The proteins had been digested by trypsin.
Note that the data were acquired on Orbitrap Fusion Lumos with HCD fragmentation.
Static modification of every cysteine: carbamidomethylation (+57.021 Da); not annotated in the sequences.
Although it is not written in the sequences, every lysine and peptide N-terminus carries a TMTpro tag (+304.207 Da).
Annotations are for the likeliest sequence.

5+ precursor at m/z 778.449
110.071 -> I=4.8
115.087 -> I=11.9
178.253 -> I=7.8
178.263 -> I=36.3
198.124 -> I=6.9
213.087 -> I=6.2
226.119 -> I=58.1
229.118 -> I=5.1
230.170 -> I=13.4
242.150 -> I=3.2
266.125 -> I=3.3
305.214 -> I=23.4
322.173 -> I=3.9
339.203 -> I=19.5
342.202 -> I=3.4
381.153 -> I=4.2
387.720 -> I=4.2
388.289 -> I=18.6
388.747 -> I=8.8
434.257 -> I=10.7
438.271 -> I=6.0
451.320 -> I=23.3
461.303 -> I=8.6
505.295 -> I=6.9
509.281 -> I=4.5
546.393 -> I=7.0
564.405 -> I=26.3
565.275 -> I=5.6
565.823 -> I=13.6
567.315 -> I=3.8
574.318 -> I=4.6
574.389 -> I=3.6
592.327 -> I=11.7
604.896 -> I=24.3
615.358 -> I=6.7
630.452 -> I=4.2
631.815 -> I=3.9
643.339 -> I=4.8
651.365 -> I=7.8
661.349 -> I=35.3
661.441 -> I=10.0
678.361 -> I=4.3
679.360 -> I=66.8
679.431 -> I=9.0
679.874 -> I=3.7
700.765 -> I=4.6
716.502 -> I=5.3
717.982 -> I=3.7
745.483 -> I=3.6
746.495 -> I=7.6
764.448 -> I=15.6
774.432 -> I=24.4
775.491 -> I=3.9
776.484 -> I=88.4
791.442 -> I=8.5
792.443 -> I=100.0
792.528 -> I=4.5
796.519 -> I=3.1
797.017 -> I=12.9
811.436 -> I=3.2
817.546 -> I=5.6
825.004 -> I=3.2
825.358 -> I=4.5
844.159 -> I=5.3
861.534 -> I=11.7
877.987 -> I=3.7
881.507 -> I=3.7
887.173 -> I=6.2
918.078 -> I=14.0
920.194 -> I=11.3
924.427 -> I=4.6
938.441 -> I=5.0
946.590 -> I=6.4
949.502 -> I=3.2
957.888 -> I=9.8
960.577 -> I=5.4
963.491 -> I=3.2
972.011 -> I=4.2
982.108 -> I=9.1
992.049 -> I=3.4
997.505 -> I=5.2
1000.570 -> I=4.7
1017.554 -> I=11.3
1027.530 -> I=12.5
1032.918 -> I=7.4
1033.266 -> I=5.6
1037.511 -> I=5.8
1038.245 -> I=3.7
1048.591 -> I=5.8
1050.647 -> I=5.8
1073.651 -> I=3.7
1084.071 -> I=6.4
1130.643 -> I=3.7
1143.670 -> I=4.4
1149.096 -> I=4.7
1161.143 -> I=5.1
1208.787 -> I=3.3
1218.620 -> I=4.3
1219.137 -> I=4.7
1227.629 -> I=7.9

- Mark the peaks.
  - 451.320: y1 +K
- 564.405: y2 +L
- 679.431: y3 +D
- 776.484: y4 +P
- 388.747: y4^2
- 1208.787: y5 +K
- 604.896: y5^2
- 661.441: y6^2 +L
- 717.982: y7^2 +L
- 746.495: y8^2 +G
- 797.017: y9^2 +T
- 861.534: y10^2 +E
- 918.078: y11^2 +I
- 982.108: y12^2 +Q
- 1050.647: y13^2 +H
- 700.765: y13^3
- 1143.670: y15^2 +AD
- 844.159: y17^3 +MI
- 887.173: y18^3 +E
- 920.194: y19^3 +V
- 957.888: y20^3 +L
- 1000.570: y21^3 +Q
- 1032.918: y22^3 +P
- 434.257: b1 +E
- 505.295: b2 +A
- 592.327: b3 +S
- 679.360: b4 +S
- 792.443: b5 +L
- 1017.554: b7 +PQ
- 1130.643: b8 +L
- 1027.530: b16^2
- 1084.071: b17^2 +I
- 1227.629: b20^2 +ETG
- 1038.245: b23^3 +LLK
- 546.393: y2-H2O
- 574.318: b3-H2O
- 661.349: b4-H2O
- 774.432: b5-H2O
- 1218.620: b20-H2O^2
- 651.365: a4
- 764.448: a5
- 198.124: internal PQ-CO
- 213.087: internal PD
- 226.119: internal PQ
- 229.118: internal VE
- 242.150: internal QL
- 266.125: internal HQ
- 339.203: internal LPQ
- 342.202: internal LVE
- 381.153: internal DHQ
- 438.271: internal PQLV
- 567.315: internal PQLVE
- 716.502: internal GLLK
- 110.071: Imm-H
- 305.214: whole tag

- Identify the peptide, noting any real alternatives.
  EASSLPQLVEMIADHQIETGLLKPDLK
How sure: confident, 99%